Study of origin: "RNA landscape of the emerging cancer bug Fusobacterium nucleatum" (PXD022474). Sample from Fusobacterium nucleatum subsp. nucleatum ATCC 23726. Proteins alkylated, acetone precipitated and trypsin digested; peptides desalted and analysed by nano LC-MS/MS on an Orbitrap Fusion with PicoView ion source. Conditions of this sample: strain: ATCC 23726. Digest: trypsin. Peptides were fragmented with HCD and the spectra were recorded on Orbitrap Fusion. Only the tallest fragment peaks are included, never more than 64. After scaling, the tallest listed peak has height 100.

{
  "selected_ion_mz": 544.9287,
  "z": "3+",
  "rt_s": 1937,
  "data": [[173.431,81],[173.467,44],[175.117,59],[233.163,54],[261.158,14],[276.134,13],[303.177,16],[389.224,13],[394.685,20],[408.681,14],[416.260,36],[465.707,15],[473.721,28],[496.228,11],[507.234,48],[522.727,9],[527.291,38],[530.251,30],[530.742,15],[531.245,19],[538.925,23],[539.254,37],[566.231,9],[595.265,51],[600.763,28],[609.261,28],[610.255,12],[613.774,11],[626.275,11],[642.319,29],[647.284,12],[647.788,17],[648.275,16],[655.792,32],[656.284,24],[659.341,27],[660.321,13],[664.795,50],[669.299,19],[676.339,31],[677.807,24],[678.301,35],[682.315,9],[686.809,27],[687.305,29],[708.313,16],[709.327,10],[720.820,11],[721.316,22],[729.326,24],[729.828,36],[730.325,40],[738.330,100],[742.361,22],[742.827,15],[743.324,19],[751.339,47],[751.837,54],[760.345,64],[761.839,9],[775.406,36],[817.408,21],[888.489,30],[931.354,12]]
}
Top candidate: IFQIFEGTNEIQR plus a calcium ion in place of two protons (+37.947 Da), site not determined
P(correct): 90%
Close rivals: none
From protein: Acyl-CoA dehydrogenase, C-terminal domain protein (acdA, D5REL3)
Species: Fusobacterium nucleatum
Measured neutral mass: 1631.764 Da
What each peak is: y1 175.117, a2 233.163, b2 261.158, y2 303.177, b3 389.224, y3 416.260, y12(3+) 507.234, y4-18 527.291, p-18(3+) 538.925, p-17(3+) 539.254, y9(2+) 566.231, y10-18(2+) 613.774, y5-17 642.319, y5 659.341, y11-18(2+) 677.807, y11-17(2+) 678.301, y11(2+) 686.809, y11(2+)+i 687.305, y12-18(2+) 751.339, y12-17(2+) 751.837, y12(2+) 760.345, y7 817.408